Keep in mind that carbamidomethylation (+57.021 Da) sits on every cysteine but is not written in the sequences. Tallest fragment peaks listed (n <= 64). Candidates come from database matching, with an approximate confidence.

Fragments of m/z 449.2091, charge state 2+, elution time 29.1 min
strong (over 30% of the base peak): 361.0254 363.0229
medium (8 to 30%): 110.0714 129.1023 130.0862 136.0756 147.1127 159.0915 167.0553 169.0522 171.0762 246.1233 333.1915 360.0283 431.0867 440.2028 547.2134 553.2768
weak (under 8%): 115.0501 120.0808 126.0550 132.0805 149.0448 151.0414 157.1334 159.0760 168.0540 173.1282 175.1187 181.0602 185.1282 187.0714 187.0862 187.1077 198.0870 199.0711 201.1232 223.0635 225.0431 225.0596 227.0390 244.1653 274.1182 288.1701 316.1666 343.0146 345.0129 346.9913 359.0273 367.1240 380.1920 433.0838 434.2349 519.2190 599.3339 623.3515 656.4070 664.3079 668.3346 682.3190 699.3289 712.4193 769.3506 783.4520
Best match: QSEGYWK (99%)
Theoretical neutral mass: 896.4028 Da
Bond coverage: 5 of 6
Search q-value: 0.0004
Protein match: ADP/ATP translocase (A0A0F7SX68)
Taxon: Phaffia rhodozyma
Neutral mass: 896.404 Da
Peak annotations:
- 129.1023: y1-H2O
- 130.0862: y1-NH3
- 136.0756: immonium Y
- 147.1127: y1
- 159.0915: immonium W
- 198.0870: b2-H2O
- 199.0711: b2-NH3
- 316.1666: y2-NH3
- 333.1915: y2
- 440.2028: prec-H2O++
- 547.2134: b5-H2O
- 553.2768: y4
- 664.3079: y5-H2O
- 682.3190: y5
- 769.3506: y6

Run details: Derived from Phaffia rhodozyma. Experimental condition: strain: CBS 6938; material: cells; time: 12 h culture; extract: K-ε-GG ubiquitin remnant peptide enrichment. The digestion used trypsin. Acquired on Q Exactive HF-X with HCD.